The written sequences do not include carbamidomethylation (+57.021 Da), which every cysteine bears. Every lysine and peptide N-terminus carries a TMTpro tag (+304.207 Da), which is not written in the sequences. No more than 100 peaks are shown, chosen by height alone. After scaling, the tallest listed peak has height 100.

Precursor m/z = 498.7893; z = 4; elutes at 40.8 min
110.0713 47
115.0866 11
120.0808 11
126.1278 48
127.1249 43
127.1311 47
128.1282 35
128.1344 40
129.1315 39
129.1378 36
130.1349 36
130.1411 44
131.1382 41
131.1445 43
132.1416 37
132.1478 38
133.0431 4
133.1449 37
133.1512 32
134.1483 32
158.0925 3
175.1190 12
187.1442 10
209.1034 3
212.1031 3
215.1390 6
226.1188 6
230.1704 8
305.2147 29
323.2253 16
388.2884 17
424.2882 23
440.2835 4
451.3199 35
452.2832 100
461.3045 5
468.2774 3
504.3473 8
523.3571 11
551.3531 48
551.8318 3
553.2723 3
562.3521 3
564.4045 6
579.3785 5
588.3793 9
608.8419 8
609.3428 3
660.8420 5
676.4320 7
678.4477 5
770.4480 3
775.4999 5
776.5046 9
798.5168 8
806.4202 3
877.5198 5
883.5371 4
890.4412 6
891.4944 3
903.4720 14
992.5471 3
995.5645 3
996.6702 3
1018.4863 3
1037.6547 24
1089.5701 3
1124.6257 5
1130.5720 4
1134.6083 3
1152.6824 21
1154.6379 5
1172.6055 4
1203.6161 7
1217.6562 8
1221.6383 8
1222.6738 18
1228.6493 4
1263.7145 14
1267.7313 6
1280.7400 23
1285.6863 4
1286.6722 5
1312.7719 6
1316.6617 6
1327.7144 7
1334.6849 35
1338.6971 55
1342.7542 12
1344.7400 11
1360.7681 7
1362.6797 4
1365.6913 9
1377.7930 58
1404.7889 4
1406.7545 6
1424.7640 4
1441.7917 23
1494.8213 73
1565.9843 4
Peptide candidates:
1. FVPQDM(ox)RPLHK 0.99
Modifications: oxidation on M6 | Monoisotopic mass: 1991.1272 Da | Intensity explained: 68% | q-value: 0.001 | Source protein: Dedicator of cytokinesis protein 4 (Dock4, A0A8I5ZNR8) | Protein positions: 1573-1583 | Taxon: Rattus norvegicus | Measured neutral mass: 1991.128 Da
Fragment ions:
451.32: y1
588.38: y2
798.52: y4
608.84: y7²⁺
1344.74: y8
1441.79: y9
452.28: b1
551.35: b2
891.49: b5
1037.65: y6-CH4SO
1152.68: y7-CH4SO
1280.74: y8-CH4SO
1327.71: y8-NH3
1377.79: y9-CH4SO
1424.76: y9-NH3
424.29: a1
523.36: a2
110.07: Imm-H
120.08: Imm-F
305.21: intact tag
126.13: reporter
127.12: reporter
127.13: reporter
128.13: reporter
128.13: reporter
129.13: reporter
129.14: reporter
130.13: reporter
130.14: reporter
131.14: reporter
131.14: reporter
132.14: reporter
132.15: reporter
133.14: reporter
133.15: reporter
134.15: reporter
609.34: y7²⁺ M+1

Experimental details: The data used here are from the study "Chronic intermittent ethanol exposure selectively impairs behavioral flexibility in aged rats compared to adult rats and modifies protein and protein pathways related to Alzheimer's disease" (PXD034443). Species: Rattus norvegicus. Protease used: trypsin. Measured on Q Exactive HF.